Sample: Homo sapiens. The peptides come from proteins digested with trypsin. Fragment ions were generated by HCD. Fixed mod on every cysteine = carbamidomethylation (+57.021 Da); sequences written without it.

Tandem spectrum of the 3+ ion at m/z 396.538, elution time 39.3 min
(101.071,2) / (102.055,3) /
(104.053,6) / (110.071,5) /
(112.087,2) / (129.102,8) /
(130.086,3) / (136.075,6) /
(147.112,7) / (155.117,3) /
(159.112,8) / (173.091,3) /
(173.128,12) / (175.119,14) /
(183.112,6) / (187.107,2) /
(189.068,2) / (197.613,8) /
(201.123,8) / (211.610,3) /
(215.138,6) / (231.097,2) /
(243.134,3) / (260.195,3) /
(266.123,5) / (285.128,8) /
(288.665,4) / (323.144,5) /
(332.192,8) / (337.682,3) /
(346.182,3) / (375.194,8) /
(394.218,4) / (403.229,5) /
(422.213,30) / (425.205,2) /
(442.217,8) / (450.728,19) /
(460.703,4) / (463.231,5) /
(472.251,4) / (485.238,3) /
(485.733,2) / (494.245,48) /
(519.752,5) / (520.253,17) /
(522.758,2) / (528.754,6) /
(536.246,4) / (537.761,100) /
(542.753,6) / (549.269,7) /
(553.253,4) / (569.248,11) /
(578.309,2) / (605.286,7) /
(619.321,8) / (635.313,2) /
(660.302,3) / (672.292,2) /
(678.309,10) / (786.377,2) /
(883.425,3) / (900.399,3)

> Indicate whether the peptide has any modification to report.
No, none.

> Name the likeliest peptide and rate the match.
LSSPERDVER, 99%

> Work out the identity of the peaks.
102.055 is immonium E, 112.087 is immonium R-NH3, 173.128 is a2, 175.119 is y1, 183.112 is b2-H2O, 201.123 is b2, 337.682 is y5++, 403.229 is y3, 442.217 is y7-NH3++, 450.728 is y7++, 485.238 is y8-H2O++, 485.733 is y8-NH3++, 494.245 is y8++, 528.754 is y9-H2O++, 537.761 is y9++, 786.377 is y6-NH3, 883.425 is y7-NH3